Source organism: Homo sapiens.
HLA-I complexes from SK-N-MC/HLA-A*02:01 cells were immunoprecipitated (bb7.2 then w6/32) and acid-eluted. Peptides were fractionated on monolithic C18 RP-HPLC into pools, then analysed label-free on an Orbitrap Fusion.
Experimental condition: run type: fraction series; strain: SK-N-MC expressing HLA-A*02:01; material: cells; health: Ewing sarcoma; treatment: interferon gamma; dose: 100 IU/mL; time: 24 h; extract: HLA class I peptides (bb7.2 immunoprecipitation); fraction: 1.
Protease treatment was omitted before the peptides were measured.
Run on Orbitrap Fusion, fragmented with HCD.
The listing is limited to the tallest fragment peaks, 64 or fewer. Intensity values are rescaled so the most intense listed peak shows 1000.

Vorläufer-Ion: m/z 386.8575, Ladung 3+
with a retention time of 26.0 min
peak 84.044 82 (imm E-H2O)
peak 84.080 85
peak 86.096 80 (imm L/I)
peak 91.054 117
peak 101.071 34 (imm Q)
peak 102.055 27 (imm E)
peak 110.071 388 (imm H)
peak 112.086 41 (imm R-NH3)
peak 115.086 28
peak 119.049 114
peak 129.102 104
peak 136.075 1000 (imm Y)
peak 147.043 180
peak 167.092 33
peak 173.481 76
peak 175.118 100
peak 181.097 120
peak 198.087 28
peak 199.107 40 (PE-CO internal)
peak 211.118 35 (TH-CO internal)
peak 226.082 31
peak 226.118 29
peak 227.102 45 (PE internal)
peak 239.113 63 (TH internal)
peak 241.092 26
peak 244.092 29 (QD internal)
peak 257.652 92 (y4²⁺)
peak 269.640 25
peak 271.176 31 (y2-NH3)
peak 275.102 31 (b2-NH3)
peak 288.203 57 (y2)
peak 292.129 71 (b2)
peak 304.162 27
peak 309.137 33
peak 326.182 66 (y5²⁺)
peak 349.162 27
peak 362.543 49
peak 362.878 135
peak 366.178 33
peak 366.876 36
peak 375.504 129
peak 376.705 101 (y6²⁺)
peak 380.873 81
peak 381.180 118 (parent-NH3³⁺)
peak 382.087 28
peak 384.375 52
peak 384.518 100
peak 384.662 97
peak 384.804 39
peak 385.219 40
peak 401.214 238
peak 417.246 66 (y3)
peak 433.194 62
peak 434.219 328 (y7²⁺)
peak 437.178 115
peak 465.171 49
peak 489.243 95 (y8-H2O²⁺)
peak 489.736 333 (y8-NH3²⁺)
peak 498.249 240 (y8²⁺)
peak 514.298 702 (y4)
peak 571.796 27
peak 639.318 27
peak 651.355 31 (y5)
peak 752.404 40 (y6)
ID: YQDTHPERL (99%)
Molecular formula: C50H75N15O17; Calculated monoisotopic mass: 1157.5465 Da; Precursor error: +3.6 ppm; Share of listed intensity explained: 63%; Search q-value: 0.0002; From protein: Mannose-1-phosphate guanylyltransferase regulatory subunit alpha (GMPPA, Q96IJ6); Protein positions: 265-273; Species: Homo sapiens; Neutral mass: 1157.551 Da